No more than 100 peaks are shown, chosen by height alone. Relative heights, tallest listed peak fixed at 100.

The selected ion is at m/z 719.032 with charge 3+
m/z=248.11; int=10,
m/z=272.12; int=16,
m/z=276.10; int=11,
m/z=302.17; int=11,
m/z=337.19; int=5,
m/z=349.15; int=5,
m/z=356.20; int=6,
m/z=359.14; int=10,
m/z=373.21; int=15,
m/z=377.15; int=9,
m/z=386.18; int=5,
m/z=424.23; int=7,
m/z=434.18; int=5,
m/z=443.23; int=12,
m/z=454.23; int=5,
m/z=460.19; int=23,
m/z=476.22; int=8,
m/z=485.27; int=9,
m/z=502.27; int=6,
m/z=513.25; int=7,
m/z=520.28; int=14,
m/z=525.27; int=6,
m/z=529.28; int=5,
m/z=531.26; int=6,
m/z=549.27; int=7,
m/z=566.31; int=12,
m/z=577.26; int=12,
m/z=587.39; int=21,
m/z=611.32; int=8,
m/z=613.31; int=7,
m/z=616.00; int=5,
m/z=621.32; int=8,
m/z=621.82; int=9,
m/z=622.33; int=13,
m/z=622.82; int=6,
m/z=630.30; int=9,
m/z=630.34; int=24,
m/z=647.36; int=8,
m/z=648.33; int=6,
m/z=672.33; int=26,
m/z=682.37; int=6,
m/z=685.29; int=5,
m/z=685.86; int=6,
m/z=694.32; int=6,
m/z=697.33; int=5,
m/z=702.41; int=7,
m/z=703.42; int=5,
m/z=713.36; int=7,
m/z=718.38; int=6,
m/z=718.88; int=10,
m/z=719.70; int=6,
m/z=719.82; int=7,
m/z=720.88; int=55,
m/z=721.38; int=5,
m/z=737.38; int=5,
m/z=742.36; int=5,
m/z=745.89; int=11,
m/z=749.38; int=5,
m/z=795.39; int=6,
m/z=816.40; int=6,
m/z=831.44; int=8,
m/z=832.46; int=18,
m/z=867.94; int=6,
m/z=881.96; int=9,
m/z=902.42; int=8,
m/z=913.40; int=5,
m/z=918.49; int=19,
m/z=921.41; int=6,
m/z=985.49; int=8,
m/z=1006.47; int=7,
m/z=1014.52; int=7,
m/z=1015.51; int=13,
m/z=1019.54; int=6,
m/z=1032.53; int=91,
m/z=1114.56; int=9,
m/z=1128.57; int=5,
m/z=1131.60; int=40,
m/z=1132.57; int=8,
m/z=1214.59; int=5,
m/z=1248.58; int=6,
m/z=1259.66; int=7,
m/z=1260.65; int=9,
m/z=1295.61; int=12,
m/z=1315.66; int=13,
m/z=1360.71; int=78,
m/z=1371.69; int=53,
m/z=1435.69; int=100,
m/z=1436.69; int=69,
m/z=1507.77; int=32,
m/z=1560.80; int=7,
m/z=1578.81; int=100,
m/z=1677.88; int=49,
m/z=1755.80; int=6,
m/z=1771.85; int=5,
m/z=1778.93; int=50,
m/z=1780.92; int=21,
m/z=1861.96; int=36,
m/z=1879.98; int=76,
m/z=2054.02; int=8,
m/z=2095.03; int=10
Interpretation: TC(pam)TTVAFTQVNSEDKGALAK
Estimated probability: 99%
PTMs: propionamide on C2; Elemental formula: C91H151N25O33S; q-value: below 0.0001; Source protein: Large ribosomal subunit protein eL8 (RPL7A, P62424); Location: 198-217; Species: Homo sapiens; Order not fixed by the main ion series: K15-K20
Annotation:
* 276.10 = b2
* 302.17 = int TTV
* 349.15 = a3
* 359.14 = b3-H2O
* 373.21 = int TTVA
* 377.15 = b3
* 460.19 = b4-H2O
* 476.22 = int C(pam)TTV
* 549.27 = a5
* 566.31 = y11(2+)
* 577.26 = b5
* 587.39 = y6
* 621.32 = y12-H2O(2+)
* 621.82 = y12-NH3(2+)
* 630.30 = b6-H2O
* 630.34 = y12(2+)
* 672.33 = y13-NH3(2+)
* 702.41 = y7
* 713.36 = precursor-NH3(3+)
* 745.89 = y14-NH3(2+)
* 831.44 = y8
* 918.49 = y9
* 1006.47 = b9-H2O
* 1014.52 = y10-H2O
* 1015.51 = y10-NH3
* 1032.53 = y10
* 1114.56 = y11-NH3
* 1131.60 = y11
* 1259.66 = y12
* 1360.71 = y13
* 1507.77 = y14
* 1560.80 = y15-H2O
* 1578.81 = y15
* 1677.88 = y16
* 1778.93 = y17
* 1861.96 = y18-H2O
* 1879.98 = y18
* 2054.02 = y19

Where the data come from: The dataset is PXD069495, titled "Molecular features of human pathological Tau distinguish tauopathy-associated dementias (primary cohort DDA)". The sample was obtained from Homo sapiens. Conditions of this sample: material: cerebral cortex; clinical group: chronic traumatic encephalopathy; extract: sarkosyl-insoluble fraction. The enzyme used for digestion was trypsin. MS/MS acquired on timsTOF Pro.